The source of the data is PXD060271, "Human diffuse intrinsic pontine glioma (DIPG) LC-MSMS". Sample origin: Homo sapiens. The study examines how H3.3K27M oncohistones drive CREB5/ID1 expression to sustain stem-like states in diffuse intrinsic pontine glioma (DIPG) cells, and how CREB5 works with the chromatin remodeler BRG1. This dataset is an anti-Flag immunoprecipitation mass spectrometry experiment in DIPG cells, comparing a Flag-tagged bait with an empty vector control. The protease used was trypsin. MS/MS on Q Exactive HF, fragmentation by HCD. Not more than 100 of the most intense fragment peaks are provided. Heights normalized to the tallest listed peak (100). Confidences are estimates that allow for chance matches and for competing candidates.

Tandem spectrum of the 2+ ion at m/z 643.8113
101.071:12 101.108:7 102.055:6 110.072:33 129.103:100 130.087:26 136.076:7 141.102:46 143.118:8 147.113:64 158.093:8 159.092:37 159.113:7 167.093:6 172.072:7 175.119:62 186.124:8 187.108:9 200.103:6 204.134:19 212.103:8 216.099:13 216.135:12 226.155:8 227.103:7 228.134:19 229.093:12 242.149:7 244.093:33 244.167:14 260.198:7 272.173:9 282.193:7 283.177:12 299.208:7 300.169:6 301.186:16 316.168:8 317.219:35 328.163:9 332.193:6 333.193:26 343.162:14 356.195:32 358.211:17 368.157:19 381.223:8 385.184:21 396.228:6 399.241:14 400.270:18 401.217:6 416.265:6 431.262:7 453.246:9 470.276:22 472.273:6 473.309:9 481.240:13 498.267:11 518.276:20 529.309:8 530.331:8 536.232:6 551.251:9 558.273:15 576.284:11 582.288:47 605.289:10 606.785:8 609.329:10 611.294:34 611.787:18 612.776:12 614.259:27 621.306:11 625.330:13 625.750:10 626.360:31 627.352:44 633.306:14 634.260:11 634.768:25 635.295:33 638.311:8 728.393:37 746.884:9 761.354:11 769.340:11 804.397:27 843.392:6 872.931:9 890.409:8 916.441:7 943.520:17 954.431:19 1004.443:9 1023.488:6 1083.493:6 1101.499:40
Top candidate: [Carbamidomethyl]-KPNEGADGQWK
Assignment confidence: about even
Other contenders: K[Carbamidomethyl]PNEGADGQWK, less likely
The fragments leave the site open.
Organism: Homo sapiens | Neutral mass: 1285.608 Da
Fragment ions (first sequence):
101.071,imm(Q)
101.108,imm(K)
102.055,imm(E)
129.103,y1-H2O
130.087,y1-NH3
147.113,y1
159.092,imm(W)
186.124,b1
244.093,GAD internal
283.177,b2
316.168,y2-NH3
333.193,y2
385.184,b7++
518.276,y4
551.251,y10++
633.306,y5
635.295,prec-NH3++
761.354,y7
769.340,b7
890.409,y8
954.431,b9
1004.443,y9
1083.493,y10-H2O
1101.499,y10